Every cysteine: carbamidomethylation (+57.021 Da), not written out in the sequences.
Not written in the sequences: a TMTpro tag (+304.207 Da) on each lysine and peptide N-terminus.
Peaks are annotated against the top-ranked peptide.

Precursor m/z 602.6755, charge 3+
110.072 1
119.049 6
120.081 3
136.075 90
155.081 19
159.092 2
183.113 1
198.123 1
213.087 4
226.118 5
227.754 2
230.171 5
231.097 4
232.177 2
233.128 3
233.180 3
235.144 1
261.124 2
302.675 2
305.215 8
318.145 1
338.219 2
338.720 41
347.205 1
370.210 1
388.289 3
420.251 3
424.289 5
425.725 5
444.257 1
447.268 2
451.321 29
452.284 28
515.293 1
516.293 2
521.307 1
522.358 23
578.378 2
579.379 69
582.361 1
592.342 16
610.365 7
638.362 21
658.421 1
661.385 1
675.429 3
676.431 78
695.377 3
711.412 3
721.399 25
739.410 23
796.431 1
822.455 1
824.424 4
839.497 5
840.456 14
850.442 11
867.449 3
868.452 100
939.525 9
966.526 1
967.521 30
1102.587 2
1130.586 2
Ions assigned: 868.45: b4+, 136.08: Imm-Y, 676.43: y4+, 579.38: y3+, 338.72: y4++, 967.52: b5+, 451.32: y1+, 452.28: b1+, 721.40: b3-H2O+, 522.36: y2+, 739.41: b3+, 638.36: b2+, 155.08: int(PG), 840.46: a4+, 850.44: b4-H2O+, 939.53: a5+, 305.22: intact tag, 610.37: a2+, 226.12: int(PGA), 839.50: y5+, 424.29: a1+, 231.10: int(TE), 213.09: int(TE-H2O), 120.08: Imm-F, 420.25: y5++, 233.13: int(YP-CO), 711.41: a3+, 1130.59: b6+, 159.09: Imm-W, 1102.59: a6+, 261.12: int(YP), 318.15: int(YPG), 658.42: y4-H2O+
Putative IDs:
  FWTEVYPGAK [high, 99%]
Modified residues: only the fixed ones | Error: +2.1 ppm | Intensity explained: 89% | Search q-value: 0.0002 | From protein: Ribosome biogenesis protein BMS1 homolog (BMS1, Q14692) | Location: 206-215 | Organism: Homo sapiens | Observed mass: 1805.005 Da

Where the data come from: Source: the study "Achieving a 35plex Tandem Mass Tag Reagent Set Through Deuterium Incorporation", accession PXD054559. organism=Homo sapiens. Digest: trypsin. How were the ions fragmented? By HCD.